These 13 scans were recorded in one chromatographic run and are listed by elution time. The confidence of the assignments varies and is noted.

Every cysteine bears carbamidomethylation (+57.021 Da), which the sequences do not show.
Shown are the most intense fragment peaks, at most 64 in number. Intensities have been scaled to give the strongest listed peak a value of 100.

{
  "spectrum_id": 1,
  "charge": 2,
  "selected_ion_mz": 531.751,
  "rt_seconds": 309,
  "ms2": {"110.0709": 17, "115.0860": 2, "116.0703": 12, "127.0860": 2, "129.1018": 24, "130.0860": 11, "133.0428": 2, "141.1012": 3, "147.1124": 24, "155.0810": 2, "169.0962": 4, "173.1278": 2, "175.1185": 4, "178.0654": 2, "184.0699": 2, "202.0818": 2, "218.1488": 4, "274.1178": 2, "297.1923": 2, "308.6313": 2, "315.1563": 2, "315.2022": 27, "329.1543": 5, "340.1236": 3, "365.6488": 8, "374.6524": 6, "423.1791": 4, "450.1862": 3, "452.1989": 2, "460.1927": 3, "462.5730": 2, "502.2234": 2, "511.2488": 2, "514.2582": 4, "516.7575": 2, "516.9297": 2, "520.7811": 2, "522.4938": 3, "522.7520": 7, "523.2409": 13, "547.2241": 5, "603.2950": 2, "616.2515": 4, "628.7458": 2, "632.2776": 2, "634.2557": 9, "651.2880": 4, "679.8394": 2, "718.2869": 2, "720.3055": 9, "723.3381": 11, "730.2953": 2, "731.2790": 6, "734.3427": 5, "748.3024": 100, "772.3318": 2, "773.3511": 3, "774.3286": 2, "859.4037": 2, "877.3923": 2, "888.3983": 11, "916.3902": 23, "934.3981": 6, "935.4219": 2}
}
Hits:
1. RGDMSSNPAK	very high
Theoretical neutral mass: 1061.4924 Da | Taxon: Homo sapiens
Ions assigned: 147.1124 -> y1, 218.1488 -> y2, 315.2022 -> y3, 603.2950 -> y6, 734.3427 -> y7, 329.1543 -> b3, 460.1927 -> b4, 547.2241 -> b5, 274.1178 -> b5^2+, 634.2557 -> b6, 748.3024 -> b7, 374.6524 -> b7^2+, 423.1791 -> b8^2+, 916.3902 -> b9, 129.1018 -> y1-H2O, 130.0860 -> y1-NH3, 297.1923 -> y3-H2O, 616.2515 -> b6-H2O, 308.6313 -> b6-H2O^2+, 730.2953 -> b7-H2O, 731.2790 -> b7-NH3, 365.6488 -> b7-H2O^2+, 450.1862 -> b9-NH3^2+, 720.3055 -> a7, 888.3983 -> a9, 522.7520 -> precursor-H2O^2+, 523.2409 -> precursor-NH3^2+, 141.1012 -> int. PA-CO, 169.0962 -> int. PA, 184.0699 -> int. SN-H2O, 202.0818 -> int. SN

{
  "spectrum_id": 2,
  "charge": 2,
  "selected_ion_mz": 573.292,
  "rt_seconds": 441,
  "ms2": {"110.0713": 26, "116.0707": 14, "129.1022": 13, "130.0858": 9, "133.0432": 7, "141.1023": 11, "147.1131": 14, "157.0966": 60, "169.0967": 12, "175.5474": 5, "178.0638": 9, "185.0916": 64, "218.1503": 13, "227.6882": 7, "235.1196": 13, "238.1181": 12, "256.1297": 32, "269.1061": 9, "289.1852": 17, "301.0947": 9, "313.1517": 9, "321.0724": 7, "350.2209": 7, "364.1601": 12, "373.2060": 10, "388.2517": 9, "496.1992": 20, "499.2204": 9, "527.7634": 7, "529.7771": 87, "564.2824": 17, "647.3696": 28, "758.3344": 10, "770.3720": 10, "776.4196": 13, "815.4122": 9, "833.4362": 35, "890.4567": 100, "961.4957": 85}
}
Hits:
1. SPAGGESATVAAK	very high
Theoretical neutral mass: 1144.5724 Da | Taxon: Homo sapiens
Ions assigned: 147.1131 -> y1, 218.1503 -> y2, 289.1852 -> y3, 388.2517 -> y4, 647.3696 -> y7, 776.4196 -> y8, 833.4362 -> y9, 890.4567 -> y10, 961.4957 -> y11, 529.7771 -> y12^2+, 185.0916 -> b2, 256.1297 -> b3, 313.1517 -> b4, 499.2204 -> b6, 758.3344 -> b9, 129.1022 -> y1-H2O, 130.0858 -> y1-NH3, 238.1181 -> b3-H2O, 157.0966 -> a2, 564.2824 -> precursor-H2O^2+, 141.1023 -> int. PA-CO, 169.0967 -> int. PA

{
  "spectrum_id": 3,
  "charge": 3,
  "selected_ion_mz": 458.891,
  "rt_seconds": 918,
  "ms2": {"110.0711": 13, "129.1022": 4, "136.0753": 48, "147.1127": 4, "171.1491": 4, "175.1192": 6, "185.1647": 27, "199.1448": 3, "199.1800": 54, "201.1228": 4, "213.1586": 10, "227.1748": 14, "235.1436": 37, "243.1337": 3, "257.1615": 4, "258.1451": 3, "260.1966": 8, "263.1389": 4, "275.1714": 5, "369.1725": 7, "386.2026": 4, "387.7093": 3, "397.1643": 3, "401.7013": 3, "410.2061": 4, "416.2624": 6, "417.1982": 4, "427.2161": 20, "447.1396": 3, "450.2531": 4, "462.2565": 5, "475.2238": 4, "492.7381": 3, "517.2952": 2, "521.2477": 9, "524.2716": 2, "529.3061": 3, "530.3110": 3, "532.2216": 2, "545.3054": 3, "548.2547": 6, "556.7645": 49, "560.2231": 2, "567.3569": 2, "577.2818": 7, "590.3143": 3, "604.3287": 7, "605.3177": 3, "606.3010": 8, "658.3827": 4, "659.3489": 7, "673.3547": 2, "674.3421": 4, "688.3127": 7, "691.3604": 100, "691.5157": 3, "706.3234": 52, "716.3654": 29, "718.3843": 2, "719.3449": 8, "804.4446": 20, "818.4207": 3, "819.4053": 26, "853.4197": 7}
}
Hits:
1. YVAGMHGNEALGR	very high
Theoretical neutral mass: 1373.6510 Da | Taxon: Homo sapiens
Ions assigned: 175.1192 -> y1, 416.2624 -> y4, 545.3054 -> y5, 659.3489 -> y6, 716.3654 -> y7, 853.4197 -> y8, 427.2161 -> y8^2+, 492.7381 -> y9^2+, 521.2477 -> y10^2+, 556.7645 -> y11^2+, 606.3010 -> y12^2+, 263.1389 -> b2, 548.2547 -> y11-NH3^2+, 235.1436 -> a2, 397.1643 -> int. AGMH, 110.0711 -> imm. H, 136.0753 -> imm. Y
Another precursor seems to contribute: IISSIEQK, charge 2, m/z 459.27; its peaks: 147.1127 -> y1, 227.1748 -> b2, 275.1714 -> y2, 517.2952 -> y4, 604.3287 -> y5, 691.3604 -> y6, 804.4446 -> y7

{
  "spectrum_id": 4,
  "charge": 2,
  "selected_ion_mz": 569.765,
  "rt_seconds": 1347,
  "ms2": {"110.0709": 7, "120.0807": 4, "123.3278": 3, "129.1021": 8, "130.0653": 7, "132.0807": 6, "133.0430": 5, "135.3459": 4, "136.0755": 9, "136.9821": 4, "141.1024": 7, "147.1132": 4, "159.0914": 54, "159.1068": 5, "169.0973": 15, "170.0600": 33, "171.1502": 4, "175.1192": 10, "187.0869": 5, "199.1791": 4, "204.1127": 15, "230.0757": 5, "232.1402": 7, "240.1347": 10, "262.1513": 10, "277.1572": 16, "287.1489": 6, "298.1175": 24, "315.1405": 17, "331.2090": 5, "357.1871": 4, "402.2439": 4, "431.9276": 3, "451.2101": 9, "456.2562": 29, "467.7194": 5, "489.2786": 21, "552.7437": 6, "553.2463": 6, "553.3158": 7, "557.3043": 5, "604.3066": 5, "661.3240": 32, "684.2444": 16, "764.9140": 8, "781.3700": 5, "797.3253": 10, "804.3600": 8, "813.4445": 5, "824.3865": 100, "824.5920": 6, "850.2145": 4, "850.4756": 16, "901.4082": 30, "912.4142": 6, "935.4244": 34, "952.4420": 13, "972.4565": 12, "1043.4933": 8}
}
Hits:
1. WQYGDSAVGR	very high
Theoretical neutral mass: 1137.5203 Da | Taxon: Homo sapiens
Ions assigned: 175.1192 -> y1, 232.1402 -> y2, 331.2090 -> y3, 402.2439 -> y4, 489.2786 -> y5, 604.3066 -> y6, 661.3240 -> y7, 824.3865 -> y8, 952.4420 -> y9, 315.1405 -> b2, 935.4244 -> y9-NH3, 467.7194 -> y9-H2O^2+, 298.1175 -> b2-NH3, 287.1489 -> a2, 136.0755 -> imm. Y, 159.0914 -> imm. W

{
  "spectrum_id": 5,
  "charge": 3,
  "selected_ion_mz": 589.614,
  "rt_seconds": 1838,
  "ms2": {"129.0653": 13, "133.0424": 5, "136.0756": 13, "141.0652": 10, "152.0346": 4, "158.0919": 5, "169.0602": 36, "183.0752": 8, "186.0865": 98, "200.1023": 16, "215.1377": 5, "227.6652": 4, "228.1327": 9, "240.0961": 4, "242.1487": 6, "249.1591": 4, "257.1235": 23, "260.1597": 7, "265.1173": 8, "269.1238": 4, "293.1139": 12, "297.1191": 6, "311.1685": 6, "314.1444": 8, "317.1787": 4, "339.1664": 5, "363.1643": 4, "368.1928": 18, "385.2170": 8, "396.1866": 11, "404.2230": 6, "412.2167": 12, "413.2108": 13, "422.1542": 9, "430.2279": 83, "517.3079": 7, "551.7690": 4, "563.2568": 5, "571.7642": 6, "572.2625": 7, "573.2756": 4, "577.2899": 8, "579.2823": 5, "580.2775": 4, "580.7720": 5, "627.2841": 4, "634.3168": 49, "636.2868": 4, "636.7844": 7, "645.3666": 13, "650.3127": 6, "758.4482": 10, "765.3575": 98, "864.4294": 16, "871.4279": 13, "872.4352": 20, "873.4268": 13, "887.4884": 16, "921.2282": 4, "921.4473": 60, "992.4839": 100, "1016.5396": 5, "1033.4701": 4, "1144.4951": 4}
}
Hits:
1. QQAAPDADLSQEPHLF	low
Ions assigned: 636.2868 -> y11^2+, 257.1235 -> b2, 627.2841 -> y11-H2O^2+, 240.0961 -> b2-NH3

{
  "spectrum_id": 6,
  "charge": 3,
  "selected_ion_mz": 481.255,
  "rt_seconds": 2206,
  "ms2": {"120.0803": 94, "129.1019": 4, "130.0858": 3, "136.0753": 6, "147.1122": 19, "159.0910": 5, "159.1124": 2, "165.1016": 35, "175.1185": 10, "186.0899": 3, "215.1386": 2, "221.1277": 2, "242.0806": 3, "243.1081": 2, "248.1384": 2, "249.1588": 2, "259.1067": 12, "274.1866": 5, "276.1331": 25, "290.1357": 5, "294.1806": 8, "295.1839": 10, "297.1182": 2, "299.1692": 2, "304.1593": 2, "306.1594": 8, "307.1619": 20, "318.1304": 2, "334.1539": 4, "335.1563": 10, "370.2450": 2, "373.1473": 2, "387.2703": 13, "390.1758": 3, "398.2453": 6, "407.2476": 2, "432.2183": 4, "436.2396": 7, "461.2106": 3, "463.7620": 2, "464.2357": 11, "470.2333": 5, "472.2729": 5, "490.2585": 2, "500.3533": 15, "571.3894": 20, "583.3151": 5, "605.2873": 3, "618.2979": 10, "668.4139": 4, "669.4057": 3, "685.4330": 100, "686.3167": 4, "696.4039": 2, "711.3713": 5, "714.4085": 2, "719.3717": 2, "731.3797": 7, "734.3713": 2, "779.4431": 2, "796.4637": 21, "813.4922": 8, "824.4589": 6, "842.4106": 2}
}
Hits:
1. RPDTLQLWQER	high
Theoretical neutral mass: 1440.7474 Da | Taxon: Homo sapiens
Ions assigned: 175.1185 -> y1, 304.1593 -> y2, 432.2183 -> y3, 618.2979 -> y4, 731.3797 -> y5, 470.2333 -> b4, 583.3151 -> b5, 711.3713 -> b6, 824.4589 -> b7, 842.4106 -> y6-NH3, 796.4637 -> a7, 159.0910 -> imm. W
Another precursor seems to contribute: FQNALLVR, charge 2, m/z 480.78; its peaks: 274.1866 -> y2, 276.1331 -> b2, 387.2703 -> y3, 390.1758 -> b3, 461.2106 -> b4, 500.3533 -> y4, 571.3894 -> y5, 685.4330 -> y6, 813.4922 -> y7

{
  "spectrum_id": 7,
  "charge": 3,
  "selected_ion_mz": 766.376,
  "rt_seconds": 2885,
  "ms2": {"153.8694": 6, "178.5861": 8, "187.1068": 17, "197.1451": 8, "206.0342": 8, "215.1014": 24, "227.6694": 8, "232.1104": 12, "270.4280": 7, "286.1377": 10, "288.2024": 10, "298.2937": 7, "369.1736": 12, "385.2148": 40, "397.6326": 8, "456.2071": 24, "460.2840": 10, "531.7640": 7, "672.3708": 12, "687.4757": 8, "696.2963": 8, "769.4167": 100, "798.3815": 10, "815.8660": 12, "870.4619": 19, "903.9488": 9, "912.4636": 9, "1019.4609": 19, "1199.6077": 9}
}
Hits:
1. DVATSPISPTENNTTPPDALTR	high
Theoretical neutral mass: 2296.1183 Da | Taxon: Homo sapiens
Ions assigned: 460.2840 -> y4, 672.3708 -> y6, 769.4167 -> y7, 385.2148 -> y7^2+, 870.4619 -> y8, 1199.6077 -> y11, 912.4636 -> y17^2+, 215.1014 -> b2, 286.1377 -> b3, 798.3815 -> y15-H2O^2+, 903.9488 -> y17-NH3^2+, 369.1736 -> b4-H2O, 456.2071 -> b5-H2O, 187.1068 -> a2

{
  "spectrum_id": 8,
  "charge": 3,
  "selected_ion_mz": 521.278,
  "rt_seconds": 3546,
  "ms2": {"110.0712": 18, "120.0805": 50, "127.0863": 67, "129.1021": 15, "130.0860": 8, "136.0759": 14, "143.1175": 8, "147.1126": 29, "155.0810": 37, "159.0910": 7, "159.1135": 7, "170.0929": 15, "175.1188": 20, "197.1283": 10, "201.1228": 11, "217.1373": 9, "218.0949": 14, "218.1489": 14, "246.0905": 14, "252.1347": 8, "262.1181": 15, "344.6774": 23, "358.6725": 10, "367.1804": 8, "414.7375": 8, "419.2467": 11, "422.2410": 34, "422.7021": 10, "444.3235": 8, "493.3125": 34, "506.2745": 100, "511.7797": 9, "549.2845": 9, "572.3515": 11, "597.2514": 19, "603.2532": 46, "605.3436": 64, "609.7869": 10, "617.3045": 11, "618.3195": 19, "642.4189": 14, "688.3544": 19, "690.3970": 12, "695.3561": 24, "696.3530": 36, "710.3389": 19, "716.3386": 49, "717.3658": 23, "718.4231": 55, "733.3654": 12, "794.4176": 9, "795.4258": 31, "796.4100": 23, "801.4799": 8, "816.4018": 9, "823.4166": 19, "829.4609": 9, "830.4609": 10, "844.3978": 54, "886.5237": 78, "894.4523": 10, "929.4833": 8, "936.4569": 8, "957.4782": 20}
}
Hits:
1. MREEGLQLVSMIR	very high
Theoretical neutral mass: 1560.8116 Da | Taxon: Homo sapiens
Ions assigned: 175.1188 -> y1, 419.2467 -> y3, 506.2745 -> y4, 605.3436 -> y5, 718.4231 -> y6, 603.2532 -> b5, 716.3386 -> b6, 358.6725 -> b6^2+, 844.3978 -> b7, 422.7021 -> b7^2+, 957.4782 -> b8, 829.4609 -> y7-NH3, 414.7375 -> y7-H2O^2+, 816.4018 -> a7, 929.4833 -> a8, 830.4609 -> y7-NH3 isotope

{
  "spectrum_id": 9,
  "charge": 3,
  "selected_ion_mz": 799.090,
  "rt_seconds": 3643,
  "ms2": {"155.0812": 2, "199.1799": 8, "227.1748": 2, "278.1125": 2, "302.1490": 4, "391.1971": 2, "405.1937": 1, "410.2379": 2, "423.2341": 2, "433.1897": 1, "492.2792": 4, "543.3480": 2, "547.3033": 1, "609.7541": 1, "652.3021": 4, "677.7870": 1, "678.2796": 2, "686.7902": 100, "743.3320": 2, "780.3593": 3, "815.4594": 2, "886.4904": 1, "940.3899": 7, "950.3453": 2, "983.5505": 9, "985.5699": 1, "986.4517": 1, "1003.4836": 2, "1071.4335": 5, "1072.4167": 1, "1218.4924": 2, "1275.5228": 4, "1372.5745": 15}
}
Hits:
1. YNILNQEQPLAQPASGQPVSLK	high
Theoretical neutral mass: 2394.2543 Da | Taxon: Homo sapiens
Ions assigned: 543.3480 -> y5, 815.4594 -> y8, 886.4904 -> y9, 983.5505 -> y10, 492.2792 -> y10^2+, 278.1125 -> b2, 391.1971 -> b3, 1003.4836 -> b8, 547.3033 -> y11-H2O^2+, 986.4517 -> b8-NH3
Another precursor seems to contribute: IIPGFMCQGGDFTR, charge 2, m/z 799.87; its peaks: 227.1748 -> b2, 423.2341 -> y3, 652.3021 -> y6, 780.3593 -> y7, 940.3899 -> y8, 1071.4335 -> y9, 1218.4924 -> y10, 1275.5228 -> y11, 1372.5745 -> y12

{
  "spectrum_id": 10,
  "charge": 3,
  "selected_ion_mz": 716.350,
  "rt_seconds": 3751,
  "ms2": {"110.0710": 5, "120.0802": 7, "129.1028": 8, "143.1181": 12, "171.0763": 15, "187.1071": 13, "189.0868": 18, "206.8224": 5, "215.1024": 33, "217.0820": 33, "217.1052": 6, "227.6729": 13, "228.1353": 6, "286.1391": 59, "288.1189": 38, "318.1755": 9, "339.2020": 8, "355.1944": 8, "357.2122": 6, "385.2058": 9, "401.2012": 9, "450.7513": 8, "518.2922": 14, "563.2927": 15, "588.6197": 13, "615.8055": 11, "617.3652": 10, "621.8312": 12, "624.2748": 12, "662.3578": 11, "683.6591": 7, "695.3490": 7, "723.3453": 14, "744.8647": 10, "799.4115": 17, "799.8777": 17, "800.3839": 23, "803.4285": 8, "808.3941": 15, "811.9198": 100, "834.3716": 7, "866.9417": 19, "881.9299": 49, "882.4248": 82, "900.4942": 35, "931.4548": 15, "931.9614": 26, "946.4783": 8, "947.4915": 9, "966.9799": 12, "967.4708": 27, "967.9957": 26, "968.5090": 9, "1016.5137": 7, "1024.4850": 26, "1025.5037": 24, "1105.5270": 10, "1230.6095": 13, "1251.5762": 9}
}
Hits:
1. VDAVFQQEHFFHVFSGPR	very high
Theoretical neutral mass: 2146.0385 Da | Taxon: Homo sapiens
Ions assigned: 563.2927 -> y5, 662.3578 -> y6, 799.4115 -> y7, 946.4783 -> y8, 1230.6095 -> y10, 615.8055 -> y10^2+, 808.3941 -> y13^2+, 881.9299 -> y14^2+, 931.4548 -> y15^2+, 966.9799 -> y16^2+, 1024.4850 -> y17^2+, 215.1024 -> b2, 286.1391 -> b3, 385.2058 -> b4, 799.8777 -> y13-NH3^2+, 187.1071 -> a2, 357.2122 -> a4, 110.0710 -> imm. H, 120.0802 -> imm. F, 800.3839 -> y13-NH3^2+ isotope, 882.4248 -> y14^2+ isotope, 931.9614 -> y15^2+ isotope

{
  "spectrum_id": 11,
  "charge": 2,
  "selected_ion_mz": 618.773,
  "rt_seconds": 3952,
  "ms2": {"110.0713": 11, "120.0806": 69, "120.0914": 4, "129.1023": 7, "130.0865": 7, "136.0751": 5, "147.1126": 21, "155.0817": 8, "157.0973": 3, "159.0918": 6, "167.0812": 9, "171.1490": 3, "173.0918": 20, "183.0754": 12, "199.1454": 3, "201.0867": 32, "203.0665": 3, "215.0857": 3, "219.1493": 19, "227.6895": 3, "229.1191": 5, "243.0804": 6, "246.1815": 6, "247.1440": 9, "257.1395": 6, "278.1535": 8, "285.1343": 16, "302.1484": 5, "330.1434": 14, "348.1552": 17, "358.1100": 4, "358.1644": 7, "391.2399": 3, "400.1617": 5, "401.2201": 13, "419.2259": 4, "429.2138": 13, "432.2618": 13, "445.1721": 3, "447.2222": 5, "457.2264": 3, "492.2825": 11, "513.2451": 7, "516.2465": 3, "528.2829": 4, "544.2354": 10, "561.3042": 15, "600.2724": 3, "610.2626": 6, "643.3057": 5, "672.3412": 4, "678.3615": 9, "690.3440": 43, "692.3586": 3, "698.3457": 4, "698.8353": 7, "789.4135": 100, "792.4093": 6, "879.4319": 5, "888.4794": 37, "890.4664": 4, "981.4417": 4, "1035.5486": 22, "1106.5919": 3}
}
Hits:
1. [Gln->pyro-Glu]-QMDSNWTLMK	high
Theoretical neutral mass: 1235.5315 Da | Taxon: Homo sapiens
Ions assigned: 147.1126 -> y1, 278.1535 -> y2, 391.2399 -> y3, 492.2825 -> y4, 678.3615 -> y5, 792.4093 -> y6, 879.4319 -> y7, 243.0804 -> b2, 358.1100 -> b3, 129.1023 -> y1-H2O, 130.0865 -> y1-NH3, 215.0857 -> a2, 610.2626 -> precursor-NH3^2+, 159.0918 -> imm. W
Another precursor seems to contribute: EAFVVEEWVK, charge 2, m/z 618.31; its peaks: 201.0867 -> b2, 246.1815 -> y2, 348.1552 -> b3, 432.2618 -> y3, 447.2222 -> b4, 561.3042 -> y4, 690.3440 -> y5, 789.4135 -> y6, 888.4794 -> y7, 1035.5486 -> y8, 1106.5919 -> y9

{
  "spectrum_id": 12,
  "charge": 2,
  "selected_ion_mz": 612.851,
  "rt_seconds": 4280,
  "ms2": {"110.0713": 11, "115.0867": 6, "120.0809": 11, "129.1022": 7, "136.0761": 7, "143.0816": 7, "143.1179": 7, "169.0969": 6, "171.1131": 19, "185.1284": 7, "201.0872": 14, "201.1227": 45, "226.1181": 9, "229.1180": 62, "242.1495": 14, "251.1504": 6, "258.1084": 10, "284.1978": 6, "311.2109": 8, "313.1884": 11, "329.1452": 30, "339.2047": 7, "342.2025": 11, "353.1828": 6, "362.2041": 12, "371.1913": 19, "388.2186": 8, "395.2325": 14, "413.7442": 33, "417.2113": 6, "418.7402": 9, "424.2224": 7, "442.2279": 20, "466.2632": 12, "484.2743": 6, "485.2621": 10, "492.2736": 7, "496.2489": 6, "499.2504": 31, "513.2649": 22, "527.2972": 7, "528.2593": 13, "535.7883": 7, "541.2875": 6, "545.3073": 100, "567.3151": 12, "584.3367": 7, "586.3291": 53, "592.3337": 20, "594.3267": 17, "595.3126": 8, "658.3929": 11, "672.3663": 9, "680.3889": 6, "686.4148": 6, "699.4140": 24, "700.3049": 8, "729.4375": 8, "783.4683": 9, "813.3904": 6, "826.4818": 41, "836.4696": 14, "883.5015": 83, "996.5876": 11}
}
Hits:
1. DLIGPALPPGFK	very high
Theoretical neutral mass: 1223.6914 Da | Taxon: Homo sapiens
Ions assigned: 545.3073 -> y5, 658.3929 -> y6, 826.4818 -> y8, 413.7442 -> y8^2+, 883.5015 -> y9, 996.5876 -> y10, 229.1180 -> b2, 342.2025 -> b3, 567.3151 -> b6, 129.1022 -> y1-H2O, 201.1227 -> a2, 143.1179 -> int. IG-CO, 169.0969 -> int. PA, 171.1131 -> int. IG, 185.1284 -> int. AL, 226.1181 -> int. GPA, 284.1978 -> int. LIG, 339.2047 -> int. IGPA, 120.0809 -> imm. F

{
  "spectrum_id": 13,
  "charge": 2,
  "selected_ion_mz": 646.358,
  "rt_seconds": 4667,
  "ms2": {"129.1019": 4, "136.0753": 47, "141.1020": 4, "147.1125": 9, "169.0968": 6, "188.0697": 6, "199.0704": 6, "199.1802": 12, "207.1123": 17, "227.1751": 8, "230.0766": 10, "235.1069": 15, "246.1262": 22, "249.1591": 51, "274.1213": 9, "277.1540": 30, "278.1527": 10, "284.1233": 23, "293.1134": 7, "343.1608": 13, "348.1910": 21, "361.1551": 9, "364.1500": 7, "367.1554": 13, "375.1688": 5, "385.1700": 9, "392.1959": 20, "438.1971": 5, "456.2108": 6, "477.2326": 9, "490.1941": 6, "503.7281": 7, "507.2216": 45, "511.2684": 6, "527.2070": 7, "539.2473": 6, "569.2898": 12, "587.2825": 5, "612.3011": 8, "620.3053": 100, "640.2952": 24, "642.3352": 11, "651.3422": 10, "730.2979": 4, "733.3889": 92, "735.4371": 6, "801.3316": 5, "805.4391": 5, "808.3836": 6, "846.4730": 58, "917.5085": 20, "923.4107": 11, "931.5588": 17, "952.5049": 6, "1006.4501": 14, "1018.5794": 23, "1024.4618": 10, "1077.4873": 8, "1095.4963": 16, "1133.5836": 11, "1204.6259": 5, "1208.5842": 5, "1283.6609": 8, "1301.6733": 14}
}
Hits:
1. CLSPVSFLQLK	high
Theoretical neutral mass: 1290.7006 Da | Taxon: Homo sapiens
Ions assigned: 147.1125 -> y1, 735.4371 -> y6, 931.5588 -> y8, 274.1213 -> b2, 361.1551 -> b3, 129.1019 -> y1-H2O, 246.1262 -> a2

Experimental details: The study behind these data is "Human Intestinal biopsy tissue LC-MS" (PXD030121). Sample: Homo sapiens. Protein cleavage by trypsin. Note that the data were acquired on Orbitrap Exploris 480 with HCD fragmentation.